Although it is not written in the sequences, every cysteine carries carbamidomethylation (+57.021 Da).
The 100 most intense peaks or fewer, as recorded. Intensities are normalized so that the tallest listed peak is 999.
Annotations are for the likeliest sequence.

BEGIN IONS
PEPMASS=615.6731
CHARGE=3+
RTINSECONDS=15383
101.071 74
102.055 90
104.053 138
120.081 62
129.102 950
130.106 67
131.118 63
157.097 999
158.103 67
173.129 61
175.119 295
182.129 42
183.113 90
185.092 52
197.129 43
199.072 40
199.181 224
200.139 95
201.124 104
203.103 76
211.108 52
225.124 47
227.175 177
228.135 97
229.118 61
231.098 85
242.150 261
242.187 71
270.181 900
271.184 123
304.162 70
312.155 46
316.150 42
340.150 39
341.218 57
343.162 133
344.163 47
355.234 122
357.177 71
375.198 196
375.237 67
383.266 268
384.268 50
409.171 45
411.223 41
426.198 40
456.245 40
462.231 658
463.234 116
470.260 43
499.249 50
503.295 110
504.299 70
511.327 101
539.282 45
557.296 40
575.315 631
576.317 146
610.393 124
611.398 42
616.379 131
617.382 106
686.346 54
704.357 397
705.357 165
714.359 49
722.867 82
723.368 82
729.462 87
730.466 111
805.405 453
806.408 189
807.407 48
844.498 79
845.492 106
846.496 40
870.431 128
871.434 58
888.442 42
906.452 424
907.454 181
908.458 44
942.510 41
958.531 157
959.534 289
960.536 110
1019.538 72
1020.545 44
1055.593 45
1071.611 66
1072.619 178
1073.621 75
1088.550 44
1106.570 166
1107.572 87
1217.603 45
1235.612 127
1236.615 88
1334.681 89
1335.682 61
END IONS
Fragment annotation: 175.119: y(1), 304.162: y(2), 375.198: y(3), 462.231: y(4), 575.315: y(5), 704.357: y(6), 805.405: y(7), 906.452: y(8), 1019.538: y(9), 1106.570: y(10), 1235.612: y(11), 1334.681: y(12), 157.097: b(1), 270.181: b(2), 383.266: b(3), 511.327: b(4), 610.393: b(5), 686.346: y(6)-H2O, 888.442: y(8)-H2O, 1088.550: y(10)-H2O, 1217.603: y(11)-H2O, 722.867: y(13)-H2O^2, 129.102: a(1), 242.187: a(2), 173.129: int. SL-CO, 183.113: int. SL-H2O, 185.092: int. TT-H2O, 199.181: int. LL-CO, 200.139: int. QV-CO, 201.124: int. SL, 203.103: int. TT, 211.108: int. VE-H2O, 227.175: int. LL, 228.135: int. QV, 229.118: int. VE, 231.098: int. TE, 242.150: int. LQ, 316.150: int. VES, 341.218: int. LQV, 355.234: int. LLQ, 357.177: int. QVE, 470.260: int. LQVE, 101.071: imm Q, 102.055: imm E, 130.106: a(1) M+1, 158.103: b(1) M+1, 271.184: b(2) M+1, 384.268: b(3) M+1, 463.234: y(4) M+1, 576.317: y(5) M+1, 611.398: b(5) M+1, 705.357: y(6) M+1, 723.368: y(13)-H2O^2 M+1, 806.408: y(7) M+1, 807.407: y(7) M+2, 907.454: y(8) M+1, 908.458: y(8) M+2, 1020.545: y(9) M+1, 1107.572: y(10) M+1, 1236.615: y(11) M+1, 1335.682: y(12) M+1
Leading candidate: [+43.0058]-LLLQVESLTTELSAER [firm]
Mods: carbamylation on the N-terminus
Elemental formula: C79H137N21O29
Precursor mass error: +4.5 ppm
Explained intensity: 78%
Bonds covered: 15 of 15
Species: Homo sapiens
Neutral mass: 1843.997 Da
Residues the ladder does not order: none

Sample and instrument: Source species: Homo sapiens. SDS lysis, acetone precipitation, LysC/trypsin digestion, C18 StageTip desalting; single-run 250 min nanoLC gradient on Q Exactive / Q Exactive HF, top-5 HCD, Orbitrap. The sample: material: cell line; strain: SNU119. The proteins were cleaved with trypsin. Fragmentation was carried out by HCD.